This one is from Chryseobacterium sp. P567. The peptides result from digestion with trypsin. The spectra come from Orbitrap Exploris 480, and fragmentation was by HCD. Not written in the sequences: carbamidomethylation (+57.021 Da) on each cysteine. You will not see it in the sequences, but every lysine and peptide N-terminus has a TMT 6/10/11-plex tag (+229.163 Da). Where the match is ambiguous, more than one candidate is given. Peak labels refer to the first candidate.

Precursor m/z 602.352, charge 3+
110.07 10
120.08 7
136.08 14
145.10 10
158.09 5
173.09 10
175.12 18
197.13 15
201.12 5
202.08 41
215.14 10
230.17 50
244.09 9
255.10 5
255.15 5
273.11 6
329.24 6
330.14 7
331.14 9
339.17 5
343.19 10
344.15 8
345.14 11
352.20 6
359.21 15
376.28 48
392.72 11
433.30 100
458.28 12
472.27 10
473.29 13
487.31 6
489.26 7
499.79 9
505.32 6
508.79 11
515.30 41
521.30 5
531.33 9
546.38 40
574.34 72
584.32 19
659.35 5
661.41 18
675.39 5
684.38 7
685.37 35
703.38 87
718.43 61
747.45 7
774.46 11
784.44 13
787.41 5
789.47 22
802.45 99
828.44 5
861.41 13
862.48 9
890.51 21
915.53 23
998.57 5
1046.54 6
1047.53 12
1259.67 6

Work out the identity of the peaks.
  376.28 y1 +K
  433.30 y2 +G
  546.38 y3 +L
  661.41 y4 +D
  718.43 y5 +G
  789.47 y6 +A
  890.51 y7 +T
  329.24 b1 +V
  703.38 b5
  802.45 b6 +V
  915.53 b7 +I
  1259.67 b11
  584.32 b4-H2O
  685.37 b5-H2O
  784.44 b6-H2O
  998.57 b8-H2O
  675.39 a5
  774.46 a6
  145.10 int. TA-CO
  173.09 int. TA
  197.13 int. IT-H2O
  201.12 int. TV
  215.14 int. IT
  244.09 int. AGD
  345.14 int. TAGD
  230.17 tag ion

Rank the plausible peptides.
VSGQ[+0.9840]TVITAGDLGK [highly likely]

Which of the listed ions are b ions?
b1, b5, b6, b7 and b11.